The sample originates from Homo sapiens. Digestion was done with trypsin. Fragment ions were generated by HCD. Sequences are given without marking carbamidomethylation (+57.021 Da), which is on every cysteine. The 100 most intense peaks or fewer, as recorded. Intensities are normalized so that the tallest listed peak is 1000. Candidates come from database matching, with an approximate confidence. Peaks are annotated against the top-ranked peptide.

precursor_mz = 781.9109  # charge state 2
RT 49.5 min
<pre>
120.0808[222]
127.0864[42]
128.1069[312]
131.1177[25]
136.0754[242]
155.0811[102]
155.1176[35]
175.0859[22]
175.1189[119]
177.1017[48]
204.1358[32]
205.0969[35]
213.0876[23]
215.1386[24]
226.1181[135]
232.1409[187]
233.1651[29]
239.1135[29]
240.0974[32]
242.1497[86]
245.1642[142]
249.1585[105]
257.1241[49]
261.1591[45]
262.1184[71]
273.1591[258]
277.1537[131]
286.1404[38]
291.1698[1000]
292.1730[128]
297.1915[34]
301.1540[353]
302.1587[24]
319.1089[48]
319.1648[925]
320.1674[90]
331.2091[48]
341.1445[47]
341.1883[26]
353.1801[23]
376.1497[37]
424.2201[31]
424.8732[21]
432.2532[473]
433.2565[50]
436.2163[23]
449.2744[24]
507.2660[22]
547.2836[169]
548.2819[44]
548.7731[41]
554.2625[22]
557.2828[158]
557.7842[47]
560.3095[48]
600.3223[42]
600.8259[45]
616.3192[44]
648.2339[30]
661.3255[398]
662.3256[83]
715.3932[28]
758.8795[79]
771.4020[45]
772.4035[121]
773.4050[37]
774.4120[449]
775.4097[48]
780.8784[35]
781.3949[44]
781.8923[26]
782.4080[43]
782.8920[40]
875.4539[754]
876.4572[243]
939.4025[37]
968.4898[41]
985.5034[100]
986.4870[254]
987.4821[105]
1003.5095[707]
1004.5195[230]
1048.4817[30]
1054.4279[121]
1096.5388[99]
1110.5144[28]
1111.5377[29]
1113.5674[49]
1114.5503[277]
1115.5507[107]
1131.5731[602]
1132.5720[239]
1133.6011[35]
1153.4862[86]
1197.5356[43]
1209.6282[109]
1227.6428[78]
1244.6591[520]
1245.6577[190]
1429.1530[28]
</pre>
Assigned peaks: 175.12 y1 +R | 232.14 y2 +G | 331.21 y3 +V | 547.28 y5 +DT | 661.33 y6 +N | 774.41 y7 +L | 875.45 y8 +T | 1003.51 y9 +Q | 1244.66 y11 +LQ | 319.16 b2 +[+42.0106]-LY | 432.25 b3 +L | 560.31 b4 +Q | 1131.57 b9 | 985.50 y9-H2O | 986.49 y9-NH3 | 557.28 y10-H2O++ | 1227.64 y11-NH3 | 301.15 b2-H2O | 771.40 b6-H2O | 1113.57 b9-H2O | 1114.55 b9-NH3 | 128.11 a1 | 291.17 a2 | 215.14 internal TL | 242.15 internal LQ | 249.16 internal YL-CO | 257.12 internal QQ | 277.15 internal YL | 136.08 immonium Y | 292.17 a2 isotope | 302.16 b2-H2O isotope | 320.17 b2 isotope | 433.26 b3 isotope | 548.28 y5 isotope | 557.78 y10-H2O++ isotope | 662.33 y6 isotope | 775.41 y7 isotope | 876.46 y8 isotope | 987.48 y9-NH3 isotope | 1004.52 y9 isotope | 1115.55 b9-NH3 isotope | 1132.57 b9 isotope | 1245.66 y11 isotope
Shortlist:
1. [+42.0106]-LYLQQTLNDTVGR - 99%
Modified residues: acetylation on the N-terminus | Chemical formula: C68H111N19O23 | Calculated mass: 1561.8100 Da | Explained intensity: 77% | Bonds covered: 11 of 12 | From protein: Hypoxia-inducible factor 1-alpha inhibitor (HIF1AN, Q9NWT6) | Taxon: Homo sapiens | Residues whose order the peaks leave open: L1-Y2